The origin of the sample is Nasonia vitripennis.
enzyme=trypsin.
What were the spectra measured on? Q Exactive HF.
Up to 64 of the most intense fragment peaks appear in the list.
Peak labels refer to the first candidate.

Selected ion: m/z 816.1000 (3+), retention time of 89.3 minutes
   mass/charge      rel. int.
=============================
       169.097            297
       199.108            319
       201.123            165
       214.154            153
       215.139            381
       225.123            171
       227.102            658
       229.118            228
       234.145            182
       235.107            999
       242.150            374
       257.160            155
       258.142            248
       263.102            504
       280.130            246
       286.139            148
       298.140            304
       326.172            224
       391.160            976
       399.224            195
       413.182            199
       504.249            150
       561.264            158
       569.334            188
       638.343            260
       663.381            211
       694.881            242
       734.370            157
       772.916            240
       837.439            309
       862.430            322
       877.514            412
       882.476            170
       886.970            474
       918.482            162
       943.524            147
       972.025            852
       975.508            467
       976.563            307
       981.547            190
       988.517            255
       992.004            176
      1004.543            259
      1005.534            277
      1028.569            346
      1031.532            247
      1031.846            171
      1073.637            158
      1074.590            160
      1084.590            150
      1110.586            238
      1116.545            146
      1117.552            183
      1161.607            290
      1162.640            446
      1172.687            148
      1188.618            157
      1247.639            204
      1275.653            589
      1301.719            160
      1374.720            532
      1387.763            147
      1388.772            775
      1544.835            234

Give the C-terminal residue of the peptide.
Residue: lysine (K).

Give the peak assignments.
234.145	y2 +SK
734.370	y6
862.430	y7 +Q
975.508	y8 +I
1074.590	y9 +V
1161.607	y10 +S
1275.653	y11 +N
1374.720	y12 +V
1544.835	y14 +GI
772.916	y14²⁺
837.439	y15²⁺ +E
886.970	y16²⁺ +V
943.524	y17²⁺ +I
972.025	y18²⁺ +G
1028.569	y19²⁺ +I
263.102	b2 +DF
391.160	b3 +Q
504.249	b4 +I
561.264	b5 +G
235.107	a2
201.123	int(VE-CO)
214.154	int(QI-CO)
229.118	int(VE)
242.150	int(QI)
258.142	int(EK)
286.139	int(VEG)
399.224	int(GIVE)

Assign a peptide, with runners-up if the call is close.
DFQIGIVEGIVNSVIQNEKESK (99%)

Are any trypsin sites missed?
It contains 1, located after K19.

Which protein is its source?
Transient receptor ion channel domain-containing protein (100121718, A0A7M7IXE4), residues 816 to 837.

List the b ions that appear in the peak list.
b2, b3, b4 and b5.